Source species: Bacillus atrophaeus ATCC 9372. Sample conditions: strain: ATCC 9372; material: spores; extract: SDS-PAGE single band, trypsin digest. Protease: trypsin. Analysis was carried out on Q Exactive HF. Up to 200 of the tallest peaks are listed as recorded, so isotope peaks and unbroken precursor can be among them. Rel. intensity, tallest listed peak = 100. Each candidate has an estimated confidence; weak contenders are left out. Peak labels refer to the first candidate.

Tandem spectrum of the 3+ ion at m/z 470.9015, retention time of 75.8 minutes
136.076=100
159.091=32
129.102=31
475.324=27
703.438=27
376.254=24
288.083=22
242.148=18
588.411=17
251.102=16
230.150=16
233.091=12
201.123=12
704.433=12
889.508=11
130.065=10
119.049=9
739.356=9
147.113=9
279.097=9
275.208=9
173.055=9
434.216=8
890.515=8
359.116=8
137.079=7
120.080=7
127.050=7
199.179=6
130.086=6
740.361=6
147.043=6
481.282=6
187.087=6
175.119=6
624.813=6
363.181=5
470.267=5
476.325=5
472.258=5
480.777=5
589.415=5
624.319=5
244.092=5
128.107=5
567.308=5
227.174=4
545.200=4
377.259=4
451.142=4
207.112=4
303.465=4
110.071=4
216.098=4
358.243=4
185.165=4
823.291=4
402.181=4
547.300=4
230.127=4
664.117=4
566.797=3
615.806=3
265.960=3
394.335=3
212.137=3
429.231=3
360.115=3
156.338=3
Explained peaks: 147.113 is y1; 275.208 is y2; 376.254 is y3; 475.324 is y4; 588.411 is y5; 703.438 is y6; 889.508 is y7; 480.777 is y8++; 566.797 is y10++; 624.319 is y11++; 279.097 is b2; 451.142 is b4; 823.291 is b7; 129.102 is y1-H2O; 130.086 is y1-NH3; 358.243 is y3-H2O; 615.806 is y11-NH3++; 251.102 is a2; 173.055 is internal DG; 201.123 is internal VT; 230.150 is internal TK; 244.092 is internal GDA; 288.083 is internal DGD; 359.116 is internal DGDA; 429.231 is internal DIVT; 136.076 is imm. Y; 159.091 is imm. W; 137.079 is imm. Y isotope; 377.259 is y3 isotope; 476.325 is y4 isotope; 589.415 is y5 isotope; 890.515 is y7 isotope
Peptide call: YDGDAWDIVTKK (confidence 0.99)
Chemical formula: C64H95N15O21
Calculated monoisotopic mass: 1409.6827 Da
Error: -0.0 ppm
Share of listed intensity explained: 67%
Cleavages seen: 10 of 11
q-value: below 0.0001
From protein: YugJ (BATR1942_13530, A0ABN3ZCA4)
Protein positions: 113-124
Order not fixed by the main ion series: G3-D4